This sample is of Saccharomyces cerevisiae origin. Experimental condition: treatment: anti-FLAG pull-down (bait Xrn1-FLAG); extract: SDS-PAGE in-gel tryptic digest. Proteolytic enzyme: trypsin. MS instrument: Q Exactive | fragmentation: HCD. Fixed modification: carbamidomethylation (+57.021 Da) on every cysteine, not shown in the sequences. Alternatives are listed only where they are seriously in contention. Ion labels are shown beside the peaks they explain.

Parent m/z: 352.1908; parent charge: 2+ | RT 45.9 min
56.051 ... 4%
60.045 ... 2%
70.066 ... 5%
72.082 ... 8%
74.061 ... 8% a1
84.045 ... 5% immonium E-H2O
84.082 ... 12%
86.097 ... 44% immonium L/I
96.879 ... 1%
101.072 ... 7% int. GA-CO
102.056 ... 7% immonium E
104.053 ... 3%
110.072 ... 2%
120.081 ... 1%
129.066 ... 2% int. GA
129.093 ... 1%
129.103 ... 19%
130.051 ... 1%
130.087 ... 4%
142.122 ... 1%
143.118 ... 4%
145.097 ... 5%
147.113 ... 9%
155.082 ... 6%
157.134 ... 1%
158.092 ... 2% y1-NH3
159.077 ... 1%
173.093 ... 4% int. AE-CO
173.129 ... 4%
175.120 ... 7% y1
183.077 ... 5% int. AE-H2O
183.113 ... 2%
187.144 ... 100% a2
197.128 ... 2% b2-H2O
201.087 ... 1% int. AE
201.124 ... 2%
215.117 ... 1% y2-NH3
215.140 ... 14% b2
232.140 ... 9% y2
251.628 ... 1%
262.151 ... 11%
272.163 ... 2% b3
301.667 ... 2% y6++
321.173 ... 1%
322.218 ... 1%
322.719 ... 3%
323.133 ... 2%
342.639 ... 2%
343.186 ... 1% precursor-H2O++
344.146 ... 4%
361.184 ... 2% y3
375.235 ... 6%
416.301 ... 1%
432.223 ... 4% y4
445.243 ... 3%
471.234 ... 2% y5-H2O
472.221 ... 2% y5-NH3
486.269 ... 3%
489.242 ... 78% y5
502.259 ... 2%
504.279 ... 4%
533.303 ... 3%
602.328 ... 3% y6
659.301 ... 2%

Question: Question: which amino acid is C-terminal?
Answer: That is arginine (R).

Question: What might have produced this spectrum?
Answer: TLGAEGR
Confidence: very high